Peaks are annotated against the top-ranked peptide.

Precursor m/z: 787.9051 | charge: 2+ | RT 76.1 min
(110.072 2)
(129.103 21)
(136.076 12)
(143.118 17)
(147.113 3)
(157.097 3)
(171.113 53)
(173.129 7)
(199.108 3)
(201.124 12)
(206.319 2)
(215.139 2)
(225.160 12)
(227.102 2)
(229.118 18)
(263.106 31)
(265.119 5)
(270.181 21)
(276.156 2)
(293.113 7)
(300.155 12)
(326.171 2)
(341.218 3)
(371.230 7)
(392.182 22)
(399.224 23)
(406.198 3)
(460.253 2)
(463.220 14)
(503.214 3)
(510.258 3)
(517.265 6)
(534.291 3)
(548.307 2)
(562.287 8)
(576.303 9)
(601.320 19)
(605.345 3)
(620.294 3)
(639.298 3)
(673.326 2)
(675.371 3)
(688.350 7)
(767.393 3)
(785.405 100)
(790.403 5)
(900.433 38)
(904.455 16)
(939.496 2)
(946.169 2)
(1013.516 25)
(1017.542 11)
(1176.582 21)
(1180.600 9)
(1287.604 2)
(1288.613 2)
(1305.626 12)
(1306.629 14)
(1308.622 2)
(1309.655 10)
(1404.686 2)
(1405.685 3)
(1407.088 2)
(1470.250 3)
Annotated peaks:
129.103  y1-H2O
136.076  imm. Y
143.118  a2
147.113  y1
171.113  b2
199.108  int(PE-CO)
201.124  int(VE-CO)
227.102  int(PE)
229.118  int(VE)
265.119  int(EY-CO)
270.181  b3
276.156  y2
293.113  int(EY)
300.155  int(AVE)
326.171  int(LDP)
371.230  a4
392.182  int(VEY)
399.224  b4
406.198  int(EYL)
463.220  int(AVEY)
510.258  int(PSPEV)
534.291  a5
562.287  b5
601.320  y5
639.298  int(PSPEVQ(deam))
675.371  b6
688.350  y6
767.393  y7-H2O
785.405  y7
790.403  b7
900.433  y8
1013.516  y9
1176.582  y10
1287.604  y11-H2O
1288.613  y11-H2O 13C
1305.626  y11
1306.629  y11 13C
1404.686  y12
1405.685  y12 13C
Likeliest peptide: VAVEYLDPSPEVQ(deam)K
Reliability: confident, 99%
Organism: Homo sapiens

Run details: The origin of the sample is Homo sapiens. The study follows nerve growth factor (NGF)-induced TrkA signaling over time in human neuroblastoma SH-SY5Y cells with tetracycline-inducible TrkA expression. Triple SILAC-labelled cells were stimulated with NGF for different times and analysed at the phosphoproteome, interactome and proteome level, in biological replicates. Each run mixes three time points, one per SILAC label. Recorded for this sample: strain: SH-SY5Y; material: cells; genotype: tetracycline-inducible TrkA expression, induced; treatment: NGF, unstimulated control (SILAC mix); method: Q Exactive, triple SILAC labelling; extract: TrkA interactome pull-down; silac time points: 0, 5, 10 min. Cleavage enzyme: trypsin. Note that fragmentation was by HCD.